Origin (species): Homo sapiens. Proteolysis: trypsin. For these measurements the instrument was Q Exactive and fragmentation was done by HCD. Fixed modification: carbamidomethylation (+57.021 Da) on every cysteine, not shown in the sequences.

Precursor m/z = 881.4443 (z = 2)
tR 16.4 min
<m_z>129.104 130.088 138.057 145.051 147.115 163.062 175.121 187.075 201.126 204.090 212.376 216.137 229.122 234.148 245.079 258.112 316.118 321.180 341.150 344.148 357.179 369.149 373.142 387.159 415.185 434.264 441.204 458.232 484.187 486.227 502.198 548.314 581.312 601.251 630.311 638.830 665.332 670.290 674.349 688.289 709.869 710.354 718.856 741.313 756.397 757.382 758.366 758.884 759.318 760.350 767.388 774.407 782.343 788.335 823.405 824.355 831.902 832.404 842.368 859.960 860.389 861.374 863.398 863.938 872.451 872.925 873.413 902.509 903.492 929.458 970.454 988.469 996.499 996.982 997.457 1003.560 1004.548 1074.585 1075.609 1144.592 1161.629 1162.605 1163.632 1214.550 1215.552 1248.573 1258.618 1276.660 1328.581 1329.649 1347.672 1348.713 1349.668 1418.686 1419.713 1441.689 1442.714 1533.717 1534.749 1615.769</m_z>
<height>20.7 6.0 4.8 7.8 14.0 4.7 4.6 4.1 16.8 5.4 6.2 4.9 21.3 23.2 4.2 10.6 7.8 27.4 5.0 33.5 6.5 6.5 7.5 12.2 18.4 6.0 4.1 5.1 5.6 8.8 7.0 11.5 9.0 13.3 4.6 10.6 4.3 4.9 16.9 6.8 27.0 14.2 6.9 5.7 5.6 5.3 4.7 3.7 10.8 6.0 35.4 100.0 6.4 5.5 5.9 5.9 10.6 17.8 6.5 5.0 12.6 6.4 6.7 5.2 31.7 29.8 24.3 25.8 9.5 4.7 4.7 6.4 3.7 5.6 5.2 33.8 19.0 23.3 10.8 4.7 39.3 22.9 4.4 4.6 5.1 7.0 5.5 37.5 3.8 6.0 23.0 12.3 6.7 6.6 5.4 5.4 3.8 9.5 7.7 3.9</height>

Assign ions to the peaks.
147.115 y(1)
234.148 y(2)
321.180 y(3)
434.264 y(4)
548.314 y(5)
774.407 y(7)
902.509 y(8)
1003.560 y(9)
1074.585 y(10)
1161.629 y(11)
581.312 y(11)^2
1276.660 y(12)
638.830 y(12)^2
1347.672 y(13)
674.349 y(13)^2
1418.686 y(14)
709.869 y(14)^2
1533.717 y(15)
767.388 y(15)^2
831.902 y(16)^2
229.122 b(2)
344.148 b(3)
415.185 b(4)
486.227 b(5)
601.251 b(6)
688.289 b(7)
759.318 b(8)
860.389 b(9)
988.469 b(10)
1214.550 b(12)
1328.581 b(13)
1441.689 b(14)
1615.769 b(16)
129.104 y(1)-H2O
130.088 y(1)-NH3
216.137 y(2)-H2O
756.397 y(7)-H2O
757.382 y(7)-NH3
1144.592 y(11)-NH3
1258.618 y(12)-H2O
630.311 y(12)-NH3^2
1329.649 y(13)-H2O
665.332 y(13)-H2O^2
758.366 y(15)-H2O^2
823.405 y(16)-NH3^2
741.313 b(8)-H2O
842.368 b(9)-H2O
970.454 b(10)-H2O
201.126 a(2)
458.232 a(5)
872.925 precursor-NH3^2
187.075 int. DA
245.079 int. ED
258.112 int. DAA
316.118 int. EDA
341.150 int. PEN
357.179 int. ENL
373.142 int. DAAD
832.404 y(16)^2 iso1
1215.552 b(12) iso1

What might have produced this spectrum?
* VEDAADSATKPENLSSK: high, 99%